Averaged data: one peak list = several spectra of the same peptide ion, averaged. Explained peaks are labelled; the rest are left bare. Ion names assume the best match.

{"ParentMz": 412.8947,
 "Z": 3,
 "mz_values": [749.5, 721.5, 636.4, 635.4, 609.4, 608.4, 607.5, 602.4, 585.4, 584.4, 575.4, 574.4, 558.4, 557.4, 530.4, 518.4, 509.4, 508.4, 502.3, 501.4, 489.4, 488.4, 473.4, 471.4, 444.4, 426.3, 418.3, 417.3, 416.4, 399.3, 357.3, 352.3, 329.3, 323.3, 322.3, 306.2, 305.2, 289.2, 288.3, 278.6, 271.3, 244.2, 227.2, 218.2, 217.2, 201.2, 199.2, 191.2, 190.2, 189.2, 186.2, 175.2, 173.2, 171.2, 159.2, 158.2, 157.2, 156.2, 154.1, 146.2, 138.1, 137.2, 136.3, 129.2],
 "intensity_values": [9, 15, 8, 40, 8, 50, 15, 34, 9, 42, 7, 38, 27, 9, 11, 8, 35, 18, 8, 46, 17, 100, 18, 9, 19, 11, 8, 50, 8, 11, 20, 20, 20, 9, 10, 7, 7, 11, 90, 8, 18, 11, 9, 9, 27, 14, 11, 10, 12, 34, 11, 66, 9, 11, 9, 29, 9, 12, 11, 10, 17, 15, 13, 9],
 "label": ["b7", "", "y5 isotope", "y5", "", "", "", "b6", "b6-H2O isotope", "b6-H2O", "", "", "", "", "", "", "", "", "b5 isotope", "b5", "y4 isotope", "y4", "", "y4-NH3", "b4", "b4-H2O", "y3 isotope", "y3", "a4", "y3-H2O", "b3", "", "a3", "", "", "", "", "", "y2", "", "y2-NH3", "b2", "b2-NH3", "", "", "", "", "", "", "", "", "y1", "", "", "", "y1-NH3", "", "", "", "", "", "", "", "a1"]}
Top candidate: RSISGTFAELR - very high
Modifications: none; Chemical formula: C53H89N17O17; Stretches of unproven order: R1-S2

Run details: This sample is of Zea mays origin. The peptide ions were fragmented by HCD. Fragments were measured at unit resolution, so match them within 0.5 m/z.